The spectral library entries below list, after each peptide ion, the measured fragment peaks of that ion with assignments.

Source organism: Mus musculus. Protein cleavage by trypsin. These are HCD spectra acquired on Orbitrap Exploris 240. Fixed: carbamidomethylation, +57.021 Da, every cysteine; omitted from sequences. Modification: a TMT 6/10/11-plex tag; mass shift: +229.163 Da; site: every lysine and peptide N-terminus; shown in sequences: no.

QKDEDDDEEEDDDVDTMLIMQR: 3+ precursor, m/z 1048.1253
- [175.116 0.372] y1
- [228.104 0.144]
- [230.166 0.383] tag ion
- [286.146 0.137] y2-NH3
- [303.173 0.105] y2
- [358.225 0.131] b1
- [415.754 0.556] b3++
- [417.186 0.136] y3-NH3
- [434.211 0.248] y3
- [480.274 0.134] b4++
- [537.787 0.495] b5++
- [547.293 0.206] y4
- [595.299 0.511] b6++
- [652.812 1.000] b7++
- [660.375 0.198] y5
- [703.333 0.135]
- [703.835 0.138]
- [717.331 0.310] b8++
- [768.354 0.143]
- [781.851 0.367] b9++
- [791.412 0.166] y6
- [846.373 0.123] b10++
- [846.875 0.179] b10++ iso1
- [892.458 0.781] y7
- [904.387 0.196]
- [961.897 0.274]
- [1007.484 0.360] y8
- [1010.404 0.120] b13-NH3++
- [1018.909 0.289] b13++
- [1106.552 0.287] y9
- [1125.958 0.134] b15++
- [1147.489 0.134]
- [1167.977 0.158] b16-NH3++
- [1221.573 0.189] y10
- [1222.580 0.194] y10 iso1
- [1336.603 0.144] y11
- [1337.604 0.215] y11 iso1
- [1451.632 0.107] y12
- [1452.627 0.128] y12 iso1
- [1493.625 0.124]
How sure: 99%